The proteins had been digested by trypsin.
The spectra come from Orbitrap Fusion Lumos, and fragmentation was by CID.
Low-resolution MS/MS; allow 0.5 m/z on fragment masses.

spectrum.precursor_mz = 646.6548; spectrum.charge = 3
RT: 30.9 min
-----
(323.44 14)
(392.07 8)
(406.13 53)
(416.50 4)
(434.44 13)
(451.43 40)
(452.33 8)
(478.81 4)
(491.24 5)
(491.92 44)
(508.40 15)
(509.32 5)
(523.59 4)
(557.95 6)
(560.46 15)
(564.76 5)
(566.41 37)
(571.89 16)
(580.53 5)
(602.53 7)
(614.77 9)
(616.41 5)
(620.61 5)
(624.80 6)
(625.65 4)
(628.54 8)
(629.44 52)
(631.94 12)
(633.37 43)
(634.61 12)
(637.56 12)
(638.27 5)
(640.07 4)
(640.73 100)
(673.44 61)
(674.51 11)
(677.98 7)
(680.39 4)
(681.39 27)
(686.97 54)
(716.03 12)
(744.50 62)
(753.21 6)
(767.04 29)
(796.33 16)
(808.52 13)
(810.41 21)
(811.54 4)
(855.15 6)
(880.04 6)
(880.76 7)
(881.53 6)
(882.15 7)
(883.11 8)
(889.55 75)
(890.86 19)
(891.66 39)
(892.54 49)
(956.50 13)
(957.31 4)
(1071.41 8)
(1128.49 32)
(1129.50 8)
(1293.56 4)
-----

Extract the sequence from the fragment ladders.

The precursor's neutral mass is 1936.943 Da, given m/z 646.6548 and charge 3+.

y-ion ladder, read starting at the C-terminus, from H2O plus a proton (19.018):
y1 451.43: +432.41 = K(+304.21)
y2 566.41: +114.98 = D
y3 681.39: +114.98 = D
y4 796.33: +114.94 = D
y5 956.50: +160.17 = C(+57.02)
y6 1071.41: +114.91 = D
y7 1128.49: +57.08 = G
Delta (MH+ - last y): 809.46 = an unassigned stretch

b ladder, starting at 1.007 for a proton, read from the N-terminus:
b ion 560.46: +559.45 = a gap consistent with R + V, after taking off the terminal +304.21
b ion 673.44: +112.98 = L/I
b ion 810.41: +136.97 = H

That gives [gap 559.45]LHGDC[Carbamidomethyl]DDDK[TMTpro]; these steps do not settle the rest. Each L may be isoleucine.

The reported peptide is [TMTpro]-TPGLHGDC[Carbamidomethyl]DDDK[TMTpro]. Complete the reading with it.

[TMTpro]-TPG accounts for the 559.45 gap (calc. 559.329).
Peptide mass: 1936.945 Da (calculated).

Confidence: near certain, 99%
Matched peaks: 451.43 y1 +K[TMTpro], 566.41 y2 +D, 681.39 y3 +D, 796.33 y4 +D, 956.50 y5 +C[Carbamidomethyl], 478.81 y5++, 1071.41 y6 +D, 1128.49 y7 +G, 564.76 y7++, 633.37 y8++ +H, 767.04 y11++ +PGL, 560.46 b3 +[TMTpro]-TPG, 673.44 b4 +L, 810.41 b5 +H, 434.44 b6++ +G, 491.92 b7++ +D, 571.89 b8++ +C[Carbamidomethyl], 629.44 b9++ +D, 686.97 b10++ +D, 744.50 b11++ +D, 677.98 b10-H2O++, 406.13 b1 or b5++, 640.73 precursor-H2O+++, 452.33 y1 M+1, 674.51 b4 M+1, 811.54 b5 M+1, 957.31 y5 M+1, 1129.50 y7 M+1